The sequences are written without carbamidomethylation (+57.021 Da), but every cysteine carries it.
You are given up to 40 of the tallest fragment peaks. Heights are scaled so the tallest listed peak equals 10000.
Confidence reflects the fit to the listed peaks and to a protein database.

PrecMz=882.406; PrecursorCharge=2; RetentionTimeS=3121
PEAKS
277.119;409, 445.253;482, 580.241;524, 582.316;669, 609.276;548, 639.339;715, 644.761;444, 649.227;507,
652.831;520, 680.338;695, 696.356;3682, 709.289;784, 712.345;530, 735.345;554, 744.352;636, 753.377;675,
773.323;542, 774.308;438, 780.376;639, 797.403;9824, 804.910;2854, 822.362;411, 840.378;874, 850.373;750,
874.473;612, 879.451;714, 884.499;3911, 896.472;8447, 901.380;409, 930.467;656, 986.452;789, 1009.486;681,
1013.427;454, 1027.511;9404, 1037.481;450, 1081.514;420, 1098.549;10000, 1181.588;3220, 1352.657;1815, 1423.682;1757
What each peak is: [(445.253, "y4"), (582.316, "y5"), (639.339, "y6"), (696.356, "y7"), (797.403, "y8"), (896.472, "y9"), (1027.511, "y10"), (1098.549, "y11"), (744.352, "y15 2+"), (277.119, "b2"), (780.376, "y8-NH3"), (879.451, "y9-NH3"), (1081.514, "y11-NH3"), (1181.588, "y12-CH4SO"), (1352.657, "y14-CH4SO"), (1423.682, "y15-CH4SO"), (712.345, "y15-CH4SO 2+"), (735.345, "y15-H2O 2+"), (649.227, "b6-NH3")]
Possible identities:
1. FEAGNM(ox)AMVTGGHNVGR (prob. 0.99)
Theoretical neutral mass: 1762.7879 Da
Bonds covered: 9 of 16
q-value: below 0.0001
Measured neutral mass: 1762.797 Da

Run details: The study's record names Homo sapiens and Toxoplasma gondii RH. Sample conditions: strain: RH AP2XII-1 mAID / AP2XI-2 mAID; material: infected human foreskin fibroblast cells; genotype: AP2XII-1 and AP2XI-2 conditional double knockdown (auxin-inducible degron); treatment: indole-3-acetic acid (AP2 depletion); time: 48 h; medium: DMEM with 10% fetal bovine serum. Digestion protease: trypsin. Measurements were performed with Q Exactive HF as the instrument.